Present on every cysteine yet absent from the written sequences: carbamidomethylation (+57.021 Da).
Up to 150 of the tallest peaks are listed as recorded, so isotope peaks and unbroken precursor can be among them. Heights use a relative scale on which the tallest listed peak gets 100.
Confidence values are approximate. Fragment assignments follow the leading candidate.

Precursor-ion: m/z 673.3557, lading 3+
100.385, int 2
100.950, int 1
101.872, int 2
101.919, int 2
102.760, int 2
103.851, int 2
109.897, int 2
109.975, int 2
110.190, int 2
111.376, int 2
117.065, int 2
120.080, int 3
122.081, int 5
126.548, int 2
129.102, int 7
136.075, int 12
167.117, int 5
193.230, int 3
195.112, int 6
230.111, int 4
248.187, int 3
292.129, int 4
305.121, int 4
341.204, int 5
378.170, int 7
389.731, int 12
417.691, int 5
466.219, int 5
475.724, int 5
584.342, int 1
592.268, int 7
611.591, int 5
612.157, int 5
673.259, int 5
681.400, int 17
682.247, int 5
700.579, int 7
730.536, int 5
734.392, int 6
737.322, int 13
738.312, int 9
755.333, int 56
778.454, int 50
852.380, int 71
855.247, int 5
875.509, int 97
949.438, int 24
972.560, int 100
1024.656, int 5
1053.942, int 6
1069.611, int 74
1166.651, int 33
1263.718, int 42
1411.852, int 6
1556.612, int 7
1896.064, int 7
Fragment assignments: 681.400 y6, 341.204 y6²⁺, 778.454 y7, 389.731 y7²⁺, 875.509 y8, 972.560 y9, 1069.611 y10, 1263.718 y12, 230.111 b2, 592.268 b5, 755.333 b6, 852.380 b7, 949.438 b8, 129.102 y1-H2O, 737.322 b6-H2O, 738.312 b6-NH3, 167.117 PP-CO internal, 195.112 PP internal, 292.129 YQ internal, 136.075 immonium Y
Suggested sequence: QTAYQYPPPPPPPPPSRK
Est. probability: 99%
Modified residues: none | Molecular formula: C95H140N24O25 | Theoretical neutral mass: 2017.0421 Da | Share of listed intensity explained: 78% | Bond coverage: 9 of 17 | Protein match: Probable ATP-dependent RNA helicase DDX17 (DDX17, Q92841) | Location: 712-729 | Observed mass: 2017.045 Da

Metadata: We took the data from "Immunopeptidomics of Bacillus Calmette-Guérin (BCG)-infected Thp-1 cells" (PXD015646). Sample details: organism: Homo sapiens infected with Mycobacterium bovis BCG; strain: THP-1; material: macrophage-like cells (PMA-differentiated); treatment: infection with BCG-GFP; extract: HLA class I-bound peptides (W6/32 immunoprecipitation); fraction: pooled odd HPLC fractions. No protease step here; the peptides were measured undigested. Which instrument? Orbitrap Fusion Lumos.